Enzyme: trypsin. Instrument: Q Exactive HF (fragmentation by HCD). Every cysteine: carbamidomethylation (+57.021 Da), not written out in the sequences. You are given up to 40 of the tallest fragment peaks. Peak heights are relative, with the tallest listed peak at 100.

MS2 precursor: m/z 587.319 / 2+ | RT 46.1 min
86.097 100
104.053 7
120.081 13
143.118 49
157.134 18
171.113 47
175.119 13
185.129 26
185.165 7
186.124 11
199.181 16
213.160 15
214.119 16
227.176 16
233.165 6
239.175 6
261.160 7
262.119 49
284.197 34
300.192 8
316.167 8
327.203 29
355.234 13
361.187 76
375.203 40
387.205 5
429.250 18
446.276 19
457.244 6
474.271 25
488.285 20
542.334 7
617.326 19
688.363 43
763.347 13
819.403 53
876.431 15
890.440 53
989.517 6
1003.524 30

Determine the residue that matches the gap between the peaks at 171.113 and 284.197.
A gap of 113.084 fits leucine or isoleucine (L/I), residue mass 113.084.

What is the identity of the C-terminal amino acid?
Arginine, R.

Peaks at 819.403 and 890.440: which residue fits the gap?
A gap of 71.037 fits alanine (A), residue mass 71.037.

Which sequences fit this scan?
{"AVLAMAEALER": "99%"}

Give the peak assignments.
{"86.097": "imm(L/I)", "104.053": "imm(M)", "143.118": "a2", "157.134": "internal-LA-CO", "171.113": "b2", "175.119": "y1", "185.129": "internal-LA", "185.165": "internal-VL-CO", "213.160": "internal-VL", "284.197": "b3", "316.167": "internal-LAM", "355.234": "b4", "387.205": "internal-LAMA", "488.285": "y4", "617.326": "y5", "688.363": "y6", "819.403": "y7", "890.440": "y8", "1003.524": "y9"}

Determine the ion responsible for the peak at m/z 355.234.
At m/z 355.234: b4, corresponding to the first 4 residues (AVLA), charge 1+.